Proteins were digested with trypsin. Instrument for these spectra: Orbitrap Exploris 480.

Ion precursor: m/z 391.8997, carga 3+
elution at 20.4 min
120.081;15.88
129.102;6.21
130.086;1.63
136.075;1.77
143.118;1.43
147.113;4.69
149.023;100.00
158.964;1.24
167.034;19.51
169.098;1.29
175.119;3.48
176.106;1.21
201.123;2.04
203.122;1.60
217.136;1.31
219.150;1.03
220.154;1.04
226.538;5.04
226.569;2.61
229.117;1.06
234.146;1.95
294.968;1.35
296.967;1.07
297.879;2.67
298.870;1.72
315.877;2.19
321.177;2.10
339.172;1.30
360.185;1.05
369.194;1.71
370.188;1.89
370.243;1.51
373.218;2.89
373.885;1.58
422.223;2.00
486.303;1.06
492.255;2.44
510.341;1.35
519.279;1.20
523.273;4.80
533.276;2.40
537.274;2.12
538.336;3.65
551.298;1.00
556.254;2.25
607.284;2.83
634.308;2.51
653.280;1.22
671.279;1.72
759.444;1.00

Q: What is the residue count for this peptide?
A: 12 amino acid residues.

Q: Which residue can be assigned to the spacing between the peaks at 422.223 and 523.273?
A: Gap: 101.050 | Match: threonine (T) | Residue mass: 101.048

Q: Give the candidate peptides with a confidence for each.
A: AKGIPAITTSSK
Certainty: 0.99
Close rivals: nothing close

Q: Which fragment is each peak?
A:
| m/z | ion |
|---|---|
| 120.081 | b3-H2O^2 |
| 129.102 | y1-H2O |
| 130.086 | y1-NH3 |
| 147.113 | y1 |
| 234.146 | y2 |
| 321.177 | y3 |
| 370.243 | b4 |
| 422.223 | y4 |
| 510.341 | a6 |
| 523.273 | y5 |
| 538.336 | b6 |